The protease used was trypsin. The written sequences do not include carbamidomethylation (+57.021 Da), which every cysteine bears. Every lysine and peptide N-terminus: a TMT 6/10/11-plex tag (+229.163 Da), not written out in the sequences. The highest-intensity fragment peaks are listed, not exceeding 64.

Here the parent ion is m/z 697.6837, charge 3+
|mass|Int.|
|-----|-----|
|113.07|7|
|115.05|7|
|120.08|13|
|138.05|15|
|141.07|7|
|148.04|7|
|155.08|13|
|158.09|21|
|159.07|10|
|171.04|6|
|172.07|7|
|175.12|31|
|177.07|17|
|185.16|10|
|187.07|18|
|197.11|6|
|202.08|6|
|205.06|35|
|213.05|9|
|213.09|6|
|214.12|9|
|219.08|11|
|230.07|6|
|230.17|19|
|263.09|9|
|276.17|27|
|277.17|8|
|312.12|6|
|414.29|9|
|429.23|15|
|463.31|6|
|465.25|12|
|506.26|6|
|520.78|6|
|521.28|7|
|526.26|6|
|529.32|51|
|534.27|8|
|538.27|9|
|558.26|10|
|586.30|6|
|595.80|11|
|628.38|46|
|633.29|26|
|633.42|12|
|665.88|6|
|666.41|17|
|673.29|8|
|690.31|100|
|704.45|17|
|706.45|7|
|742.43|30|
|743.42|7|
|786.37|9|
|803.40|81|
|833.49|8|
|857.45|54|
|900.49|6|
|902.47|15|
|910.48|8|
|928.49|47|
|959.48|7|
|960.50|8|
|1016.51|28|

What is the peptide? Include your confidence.
LADVNDAM(ox)GGVIGGNADTR, 99%

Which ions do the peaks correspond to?
690.31 → y_7
803.40 → y_8
857.45 → b_6
529.32 → b_3
928.49 → b_7
628.38 → b_4
205.06 → int(M(ox)G)
175.12 → y_1
742.43 → b_5
1016.51 → y_11
276.17 → y_2
633.29 → y_6
158.09 → y_1-NH3
230.17 → cleaved tag
187.07 → int(AD)
177.07 → int(M(ox)G-CO)
902.47 → y_9
558.26 → y_5-H2O
414.29 → b_2
786.37 → y_8-NH3
214.12 → int(VN)
910.48 → b_7-H2O
959.48 → y_10
172.07 → int(GN)
115.05 → int(GG)
230.07 → int(ND)

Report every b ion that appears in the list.
b2, b3, b4, b5, b6 and b7.

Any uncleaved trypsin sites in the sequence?
Missed cleavages: none.

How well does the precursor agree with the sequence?
By calculation the m/z is 697.6828, which means an error of +1.3 ppm.

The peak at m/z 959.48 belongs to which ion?
The peak at m/z 959.48 belongs to y_10, i.e. the last 10 residues (GVIGGNADTR), charge 1+.